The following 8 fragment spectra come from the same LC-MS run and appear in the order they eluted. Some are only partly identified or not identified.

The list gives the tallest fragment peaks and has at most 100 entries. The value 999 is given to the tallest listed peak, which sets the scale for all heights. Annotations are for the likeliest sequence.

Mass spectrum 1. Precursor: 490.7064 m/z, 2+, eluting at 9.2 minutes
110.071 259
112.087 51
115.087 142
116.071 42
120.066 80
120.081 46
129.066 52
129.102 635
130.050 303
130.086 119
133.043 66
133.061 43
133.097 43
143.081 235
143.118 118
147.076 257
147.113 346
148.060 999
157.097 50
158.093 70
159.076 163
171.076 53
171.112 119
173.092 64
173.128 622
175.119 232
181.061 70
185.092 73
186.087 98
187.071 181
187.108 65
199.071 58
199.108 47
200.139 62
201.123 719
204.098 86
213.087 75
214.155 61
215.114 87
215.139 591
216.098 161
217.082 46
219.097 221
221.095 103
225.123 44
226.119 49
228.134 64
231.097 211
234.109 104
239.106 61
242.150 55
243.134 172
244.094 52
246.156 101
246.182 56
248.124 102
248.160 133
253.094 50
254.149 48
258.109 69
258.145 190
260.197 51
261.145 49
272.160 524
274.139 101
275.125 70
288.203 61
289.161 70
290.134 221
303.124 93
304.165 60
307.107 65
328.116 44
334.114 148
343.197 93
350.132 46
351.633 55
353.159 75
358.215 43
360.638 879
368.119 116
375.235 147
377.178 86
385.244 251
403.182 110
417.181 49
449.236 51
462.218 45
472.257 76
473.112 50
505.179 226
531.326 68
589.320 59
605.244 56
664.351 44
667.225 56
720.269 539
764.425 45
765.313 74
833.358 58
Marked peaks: {"y1": 148.06, "y2": 261.15, "y6": 765.31, "b2": 216.10, "b3": 353.16, "b5": 605.24, "b5^2": 303.12, "b6": 720.27, "b6^2": 360.64, "b7": 833.36, "b7^2": 417.18, "y1-H2O": 130.05, "y2-H2O": 243.13, "b2-NH3": 199.07, "b6-H2O^2": 351.63, "internal HDD": 368.12, "internal QHH": 403.18, "internal HHDD": 505.18, "imm H": 110.07}
Likeliest peptide: SQHHDDLE (90%)
Chemical formula: C39H57N13O17
Monoisotopic mass: 979.3995 Da
Precursor error: -1.3 ppm
Intensity explained: 30%
Source protein: Vimentin (VIM, P48616)
Precursor neutral mass: 979.398 Da
Peptide ends: one end was not made by the enzyme

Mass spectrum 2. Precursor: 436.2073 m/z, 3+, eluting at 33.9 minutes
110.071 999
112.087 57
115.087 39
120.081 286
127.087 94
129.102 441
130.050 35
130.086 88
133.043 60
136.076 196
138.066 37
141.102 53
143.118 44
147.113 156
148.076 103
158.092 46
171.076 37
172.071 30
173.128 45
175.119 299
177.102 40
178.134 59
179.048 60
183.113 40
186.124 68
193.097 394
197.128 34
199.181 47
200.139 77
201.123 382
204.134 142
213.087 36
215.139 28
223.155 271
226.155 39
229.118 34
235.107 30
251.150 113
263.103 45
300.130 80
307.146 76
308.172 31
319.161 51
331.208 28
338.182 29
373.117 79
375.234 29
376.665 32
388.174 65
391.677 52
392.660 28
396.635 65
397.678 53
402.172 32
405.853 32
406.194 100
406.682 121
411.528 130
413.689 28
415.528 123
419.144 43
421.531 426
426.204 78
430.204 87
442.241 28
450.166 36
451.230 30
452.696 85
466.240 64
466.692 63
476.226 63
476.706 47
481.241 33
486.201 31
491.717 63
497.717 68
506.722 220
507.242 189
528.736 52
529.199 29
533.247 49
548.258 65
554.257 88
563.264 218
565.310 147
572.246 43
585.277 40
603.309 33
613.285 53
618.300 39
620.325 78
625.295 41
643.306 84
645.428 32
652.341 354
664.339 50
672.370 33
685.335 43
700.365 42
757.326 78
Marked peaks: no assignments
Likeliest peptide: no reliable match
Precursor neutral mass: 1305.600 Da

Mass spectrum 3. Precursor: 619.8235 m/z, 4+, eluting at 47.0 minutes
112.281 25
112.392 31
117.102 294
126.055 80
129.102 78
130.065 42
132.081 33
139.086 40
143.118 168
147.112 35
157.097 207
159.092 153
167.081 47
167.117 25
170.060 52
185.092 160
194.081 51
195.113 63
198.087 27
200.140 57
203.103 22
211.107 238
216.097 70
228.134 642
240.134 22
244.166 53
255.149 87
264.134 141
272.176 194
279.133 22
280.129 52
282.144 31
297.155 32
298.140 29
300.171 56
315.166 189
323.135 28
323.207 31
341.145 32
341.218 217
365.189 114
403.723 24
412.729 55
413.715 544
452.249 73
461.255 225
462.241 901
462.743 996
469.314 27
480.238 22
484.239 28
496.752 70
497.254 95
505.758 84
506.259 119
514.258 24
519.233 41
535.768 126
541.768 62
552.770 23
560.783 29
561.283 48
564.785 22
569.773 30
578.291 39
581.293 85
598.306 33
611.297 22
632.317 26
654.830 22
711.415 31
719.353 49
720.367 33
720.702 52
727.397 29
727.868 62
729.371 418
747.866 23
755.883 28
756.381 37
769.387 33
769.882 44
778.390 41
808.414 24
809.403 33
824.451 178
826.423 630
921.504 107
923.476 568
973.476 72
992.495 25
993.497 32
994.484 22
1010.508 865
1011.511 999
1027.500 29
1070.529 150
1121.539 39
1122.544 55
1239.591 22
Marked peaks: {"y1": 147.11, "y2": 244.17, "y3": 341.22, "y4": 469.31, "y6": 727.40, "y7": 824.45, "y7^2": 412.73, "y8": 921.50, "y8^2": 461.26, "b2": 300.17, "b14^2": 727.87, "b15^2": 778.39, "y1-H2O": 129.10, "y3-H2O": 323.21, "y7-H2O^2": 403.72, "y8-H2O^2": 452.25, "y17-H2O^2": 923.48, "b13-NH3^2": 654.83, "b14-NH3^2": 719.35, "b15-H2O^2": 769.39, "b15-NH3^2": 769.88, "a2": 272.18, "imm W": 159.09}
Likeliest peptide: WLQGAGPHRPAPGETPPEEKPPK (90%)
Chemical formula: C112H170N32O32
Monoisotopic mass: 2475.2659 Da
Precursor error: -0.4 ppm
Intensity explained: 19%
Source protein: Rod outer segment membrane protein 1 (ROM1, P52205)
Precursor neutral mass: 2475.265 Da
Peptide ends: one end was not made by the enzyme

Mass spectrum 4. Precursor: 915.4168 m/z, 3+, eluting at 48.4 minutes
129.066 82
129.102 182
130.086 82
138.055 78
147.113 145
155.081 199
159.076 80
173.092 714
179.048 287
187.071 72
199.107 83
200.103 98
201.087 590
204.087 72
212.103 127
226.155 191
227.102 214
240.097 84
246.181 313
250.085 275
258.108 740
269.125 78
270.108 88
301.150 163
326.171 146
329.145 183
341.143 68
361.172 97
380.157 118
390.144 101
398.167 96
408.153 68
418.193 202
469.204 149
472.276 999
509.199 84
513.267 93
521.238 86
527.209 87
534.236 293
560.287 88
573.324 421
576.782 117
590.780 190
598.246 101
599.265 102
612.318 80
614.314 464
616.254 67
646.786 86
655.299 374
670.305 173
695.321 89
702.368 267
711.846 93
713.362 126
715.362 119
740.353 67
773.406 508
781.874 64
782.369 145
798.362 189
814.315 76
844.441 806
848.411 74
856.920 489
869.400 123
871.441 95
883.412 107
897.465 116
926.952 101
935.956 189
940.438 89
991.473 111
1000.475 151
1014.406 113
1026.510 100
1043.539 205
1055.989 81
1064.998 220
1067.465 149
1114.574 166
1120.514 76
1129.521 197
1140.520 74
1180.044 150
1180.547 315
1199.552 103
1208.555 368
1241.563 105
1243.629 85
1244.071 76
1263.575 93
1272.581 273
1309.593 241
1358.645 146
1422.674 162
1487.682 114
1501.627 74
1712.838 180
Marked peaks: {"y1": 147.11, "y2": 246.18, "y4": 472.28, "y5": 573.32, "y6": 702.37, "y7": 773.41, "y8": 844.44, "y10": 1043.54, "y11": 1114.57, "y13": 1358.65, "y14": 1487.68, "y16": 1712.84, "y16^2": 856.92, "y18^2": 935.96, "y19^2": 1000.48, "y20^2": 1065.00, "y21^2": 1129.52, "y22^2": 1180.04, "y23^2": 1208.56, "y24^2": 1244.07, "y25^2": 1272.58, "b2": 201.09, "b3": 258.11, "b4": 329.15, "b7": 616.25, "b15": 1501.63, "y1-H2O": 129.10, "y1-NH3": 130.09, "y9-H2O": 897.47, "y10-NH3": 1026.51, "y10-H2O^2": 513.27, "y16-NH3^2": 848.41, "y18-H2O^2": 926.95, "y19-H2O^2": 991.47, "y20-H2O^2": 1055.99, "y21-H2O^2": 1120.51, "y23-H2O^2": 1199.55, "y25-H2O^2": 1263.58, "b3-H2O": 240.10, "b6-H2O": 469.20, "b7-H2O": 598.25, "b11-H2O": 1014.41, "a2": 173.09, "a4": 301.15, "internal GA": 129.07, "internal GT": 159.08, "internal EG": 187.07, "internal TP": 199.11, "internal AQ": 200.10, "internal PK": 226.16, "internal PE": 227.10, "internal PEV": 326.17, "internal PKEN(deam)E": 599.27, "internal PKEN(deam)EA": 670.31, "y22^2 isotope": 1180.55}
Likeliest peptide: AEGAGTEEEGTPKEN(deam)EAQAAAETPEVK (99%)
Chemical formula: C112H178N30O50
Monoisotopic mass: 2743.2308 Da
Precursor error: -0.8 ppm
Intensity explained: 67%
Source protein: Brain acid soluble protein 1 (BASP1, P80724)
Precursor neutral mass: 2743.229 Da

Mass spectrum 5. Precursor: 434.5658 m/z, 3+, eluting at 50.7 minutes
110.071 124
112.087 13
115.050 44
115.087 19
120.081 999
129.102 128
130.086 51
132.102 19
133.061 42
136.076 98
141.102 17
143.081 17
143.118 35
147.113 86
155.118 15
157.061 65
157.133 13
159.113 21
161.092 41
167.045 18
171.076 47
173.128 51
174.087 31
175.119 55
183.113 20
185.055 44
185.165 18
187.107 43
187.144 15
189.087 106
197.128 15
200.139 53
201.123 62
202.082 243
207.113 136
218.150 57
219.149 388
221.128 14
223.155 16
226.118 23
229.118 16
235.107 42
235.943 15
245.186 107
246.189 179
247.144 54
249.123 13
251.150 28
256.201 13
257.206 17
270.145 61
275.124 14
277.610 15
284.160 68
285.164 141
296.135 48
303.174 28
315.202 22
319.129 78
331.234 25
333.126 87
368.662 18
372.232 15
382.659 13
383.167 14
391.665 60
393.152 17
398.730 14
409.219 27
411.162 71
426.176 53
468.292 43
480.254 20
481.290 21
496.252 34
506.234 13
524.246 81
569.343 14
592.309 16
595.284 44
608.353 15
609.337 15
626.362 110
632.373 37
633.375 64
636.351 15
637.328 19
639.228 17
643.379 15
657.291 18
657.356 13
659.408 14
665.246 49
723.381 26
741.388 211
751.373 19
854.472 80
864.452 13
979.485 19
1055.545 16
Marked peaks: {"y1": 147.11, "y2": 218.15, "y3": 331.23, "y4": 468.29, "y5": 569.34, "y6": 626.36, "y7": 741.39, "y8": 854.47, "y10": 1055.55, "b2": 247.14, "y1-H2O": 129.10, "y1-NH3": 130.09, "y2-H2O": 200.14, "y2-NH3": 201.12, "y6-H2O": 608.35, "y6-NH3": 609.34, "y7-H2O": 723.38, "a2": 219.15, "internal VS-CO": 159.11, "internal SN-CO": 174.09, "internal VS": 187.11, "internal SN": 202.08, "internal HI-CO": 223.16, "internal ID": 229.12, "internal HI": 251.15, "internal GTH": 296.14, "internal GTHI": 409.22, "internal DGTH": 411.16, "imm H": 110.07, "imm F": 120.08}
Likeliest peptide: FVSNIDGTHIAK (99%)
Chemical formula: C58H92N16O18
Monoisotopic mass: 1300.6776 Da
Precursor error: -1.5 ppm
Intensity explained: 54%
Source protein: Glucose-6-phosphate isomerase (GPI, Q3ZBD7)
Precursor neutral mass: 1300.676 Da
Peptide ends: one end was not made by the enzyme

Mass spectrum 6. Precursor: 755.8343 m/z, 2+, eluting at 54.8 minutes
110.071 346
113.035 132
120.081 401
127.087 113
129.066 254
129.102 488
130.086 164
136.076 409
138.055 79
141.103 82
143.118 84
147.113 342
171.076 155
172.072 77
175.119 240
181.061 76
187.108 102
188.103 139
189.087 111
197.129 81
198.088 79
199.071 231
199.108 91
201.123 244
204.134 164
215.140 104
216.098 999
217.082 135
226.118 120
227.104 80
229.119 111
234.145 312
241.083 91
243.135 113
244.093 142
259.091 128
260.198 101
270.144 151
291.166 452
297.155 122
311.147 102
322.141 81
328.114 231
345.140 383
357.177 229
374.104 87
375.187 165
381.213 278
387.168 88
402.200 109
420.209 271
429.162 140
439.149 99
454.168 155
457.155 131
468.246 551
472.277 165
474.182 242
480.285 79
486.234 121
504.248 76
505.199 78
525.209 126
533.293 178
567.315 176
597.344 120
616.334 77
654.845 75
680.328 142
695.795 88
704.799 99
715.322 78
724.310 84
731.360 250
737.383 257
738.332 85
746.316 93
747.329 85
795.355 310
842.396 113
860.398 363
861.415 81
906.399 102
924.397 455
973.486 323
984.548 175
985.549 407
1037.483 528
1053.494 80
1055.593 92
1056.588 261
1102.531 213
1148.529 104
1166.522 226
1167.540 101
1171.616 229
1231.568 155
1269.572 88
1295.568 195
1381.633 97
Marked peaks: {"y1": 147.11, "y2": 204.13, "y3": 291.17, "y4": 420.21, "y5": 533.29, "y6": 680.33, "y7": 795.36, "y8": 924.40, "y9": 1037.48, "y10": 1166.52, "y11": 1295.57, "b2": 216.10, "b3": 345.14, "b4": 474.18, "y1-H2O": 129.10, "y1-NH3": 130.09, "y2-NH3": 187.11, "y4-H2O": 402.20, "y6-CH4SO": 616.33, "y7-CH4SO": 731.36, "y8-CH4SO": 860.40, "y9-CH4SO": 973.49, "y10-CH4SO": 1102.53, "y11-CH4SO": 1231.57, "b2-H2O": 198.09, "b2-NH3": 199.07, "b3-NH3": 328.11, "b4-NH3": 457.16, "a2": 188.10, "internal LEDM(ox)": 505.20}
Likeliest peptide: TNEELEDM(ox)LESGK (99%)
Chemical formula: C60H99N15O28S
Monoisotopic mass: 1509.6505 Da
Precursor error: +2.4 ppm
Intensity explained: 44%
Source protein: Syntaxin-1B (STX1B, P61267)
Precursor neutral mass: 1509.654 Da
Peptide ends: one end was not made by the enzyme

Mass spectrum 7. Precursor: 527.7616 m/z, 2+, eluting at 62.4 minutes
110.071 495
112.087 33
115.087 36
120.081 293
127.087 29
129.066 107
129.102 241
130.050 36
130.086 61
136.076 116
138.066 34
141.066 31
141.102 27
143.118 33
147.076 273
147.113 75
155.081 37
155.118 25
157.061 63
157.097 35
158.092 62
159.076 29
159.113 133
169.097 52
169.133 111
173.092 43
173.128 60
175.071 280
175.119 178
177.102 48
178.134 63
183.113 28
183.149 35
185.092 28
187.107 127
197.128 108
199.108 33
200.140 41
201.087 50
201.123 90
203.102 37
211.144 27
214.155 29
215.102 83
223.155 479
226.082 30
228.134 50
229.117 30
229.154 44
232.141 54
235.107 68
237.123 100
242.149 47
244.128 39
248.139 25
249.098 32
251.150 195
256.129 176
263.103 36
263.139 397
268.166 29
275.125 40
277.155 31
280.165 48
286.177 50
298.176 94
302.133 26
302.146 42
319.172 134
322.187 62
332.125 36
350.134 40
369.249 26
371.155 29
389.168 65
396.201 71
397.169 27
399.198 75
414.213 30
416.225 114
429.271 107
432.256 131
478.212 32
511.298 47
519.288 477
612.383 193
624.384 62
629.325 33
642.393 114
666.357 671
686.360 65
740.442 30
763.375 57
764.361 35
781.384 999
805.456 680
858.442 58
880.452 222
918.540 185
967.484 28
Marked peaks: {"y1": 175.12, "y2": 232.14, "y3": 319.17, "y4": 432.26, "y5": 519.29, "y6": 666.36, "y7": 781.38, "y8": 880.45, "y9": 967.48, "b2": 175.07, "b4": 389.17, "y1-NH3": 158.09, "y3-NH3": 302.15, "y7-H2O": 763.38, "y7-NH3": 764.36, "b2-H2O": 157.06, "b3-H2O": 256.13, "b4-H2O": 371.16, "a2": 147.08, "internal SVD": 302.13, "internal DFS-H2O": 332.13, "internal DFS": 350.13, "imm R-NH3": 112.09, "imm F": 120.08}
Likeliest peptide: SSVDFSLSGR (99%)
Chemical formula: C44H71N13O17
Monoisotopic mass: 1053.5091 Da
Precursor error: -0.4 ppm
Intensity explained: 40%
Source protein: Guanine nucleotide-binding protein subunit beta-5 (GNB5, A0A3S5ZPL0)
Precursor neutral mass: 1053.509 Da
Peptide ends: one end was not made by the enzyme

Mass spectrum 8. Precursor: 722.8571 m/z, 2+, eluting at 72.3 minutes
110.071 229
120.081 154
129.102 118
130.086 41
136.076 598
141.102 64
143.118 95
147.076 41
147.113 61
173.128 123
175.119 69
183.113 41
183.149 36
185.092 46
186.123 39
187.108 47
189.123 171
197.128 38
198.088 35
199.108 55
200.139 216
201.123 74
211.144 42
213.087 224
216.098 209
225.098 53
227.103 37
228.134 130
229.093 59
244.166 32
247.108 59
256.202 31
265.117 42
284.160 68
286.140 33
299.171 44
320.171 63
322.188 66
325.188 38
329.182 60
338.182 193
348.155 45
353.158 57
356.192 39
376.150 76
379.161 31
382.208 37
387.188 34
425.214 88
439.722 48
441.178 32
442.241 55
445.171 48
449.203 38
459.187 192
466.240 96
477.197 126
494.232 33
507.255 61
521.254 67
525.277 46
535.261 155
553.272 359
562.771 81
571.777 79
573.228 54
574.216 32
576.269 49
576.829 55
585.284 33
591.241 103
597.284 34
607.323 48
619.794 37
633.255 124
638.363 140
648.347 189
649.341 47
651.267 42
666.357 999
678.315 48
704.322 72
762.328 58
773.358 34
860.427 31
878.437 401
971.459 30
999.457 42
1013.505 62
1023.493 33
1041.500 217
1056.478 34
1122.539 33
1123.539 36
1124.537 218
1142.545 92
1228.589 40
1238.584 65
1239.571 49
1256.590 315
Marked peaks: {"y2": 189.12, "b2": 201.12, "b3": 338.18, "b4": 425.21, "b5": 553.27, "b6": 666.36, "b7^2": 382.21, "b8": 878.44, "b8^2": 439.72, "b9": 1041.50, "b9^2": 521.25, "b10": 1142.55, "b10^2": 571.78, "b11": 1256.59, "y3-NH3": 286.14, "y4-NH3": 387.19, "y7-NH3": 762.33, "b2-H2O": 183.11, "b3-H2O": 320.17, "b5-H2O": 535.26, "b6-H2O": 648.35, "b8-H2O": 860.43, "b9-H2O": 1023.49, "b10-H2O": 1124.54, "b10-H2O^2": 562.77, "b11-H2O": 1238.58, "b11-NH3": 1239.57, "b11-H2O^2": 619.79, "a2": 173.13, "a5": 525.28, "a6": 638.36, "a9": 1013.51, "a11": 1228.59, "internal LP-CO": 183.15, "internal PD-CO": 185.09, "internal SQ-H2O": 198.09, "internal NI-CO": 200.14, "internal LP": 211.14, "internal PD": 213.09, "internal SQ": 216.10, "internal HS": 225.10, "internal NI": 228.13, "internal YT-H2O": 247.11, "internal YT": 265.12, "internal SQL": 329.18, "internal HSQ": 353.16, "internal PDY": 376.15, "internal YTN": 379.16, "internal IHSQ": 466.24, "internal PDYT": 477.20, "internal PDYTN": 591.24, "internal PDYTNI": 704.32, "imm H": 110.07, "imm Y": 136.08}
Likeliest peptide: SIHSQLPDYTNIG (99%)
Chemical formula: C63H97N17O22
Monoisotopic mass: 1443.6994 Da
Precursor error: +0.2 ppm
Intensity explained: 74%
Source protein: Retinal guanylyl cyclase 1 (GUCY2D, P55203)
Precursor neutral mass: 1443.700 Da
Peptide ends: one end was not made by the enzyme

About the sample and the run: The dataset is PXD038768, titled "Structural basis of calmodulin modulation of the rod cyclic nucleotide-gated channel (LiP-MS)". Organism of origin: Bos taurus. Sample conditions: material: rod outer segment membranes. Proteins were proteolysed with trypsin. The mass spectrometer used was Orbitrap Exploris 480, with HCD as the fragmentation method.